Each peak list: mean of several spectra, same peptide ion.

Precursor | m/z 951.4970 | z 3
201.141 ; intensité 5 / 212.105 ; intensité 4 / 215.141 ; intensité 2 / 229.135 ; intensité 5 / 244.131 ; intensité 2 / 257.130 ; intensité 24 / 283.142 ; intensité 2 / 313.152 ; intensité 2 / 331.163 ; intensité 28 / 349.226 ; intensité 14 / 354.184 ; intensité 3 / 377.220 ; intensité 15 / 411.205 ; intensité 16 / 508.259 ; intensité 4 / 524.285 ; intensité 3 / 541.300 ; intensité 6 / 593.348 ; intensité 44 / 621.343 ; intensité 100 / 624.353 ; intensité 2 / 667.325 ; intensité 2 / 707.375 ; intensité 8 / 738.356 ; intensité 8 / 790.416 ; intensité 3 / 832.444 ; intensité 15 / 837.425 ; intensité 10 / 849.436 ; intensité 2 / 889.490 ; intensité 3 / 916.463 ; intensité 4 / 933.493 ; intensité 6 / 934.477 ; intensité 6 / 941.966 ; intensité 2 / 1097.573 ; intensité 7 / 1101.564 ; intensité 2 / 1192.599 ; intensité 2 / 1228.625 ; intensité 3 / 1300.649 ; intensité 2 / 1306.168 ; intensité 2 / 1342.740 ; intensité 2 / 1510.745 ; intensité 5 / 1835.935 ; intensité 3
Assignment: IKNLTF[Deamidated]NGKPIDPNAMFLVATNNYR - almost certain
Modified residues: deamidation on F6 | Calculated monoisotopic mass: 2851.4691 Da | Bonds covered: 12 of 24 | From protein: 2',3'-cyclic-nucleotide 2'-phosphodiesterase/3'-nucleotidase (cpdB, P08331) | Organism: Escherichia coli | Order taken from the database: I1-K2, N3-L4, T5-N7, P10-D12, N14-A15, F17-L18, T21-R25
Annotation: 667.325 (y5), 738.356 (y6), 837.425 (y7), 1097.573 (y9), 1228.625 (y10), 707.375 (y12^2+), 1510.745 (y13), 1835.935 (y16), 1192.599 (y21^2+), 1306.168 (y23^2+), 832.444 (b7), 889.490 (b8), 1342.740 (b12), 933.493 (y8-NH3)

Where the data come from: The sample was prepared from Escherichia coli. The fragments were produced by HCD.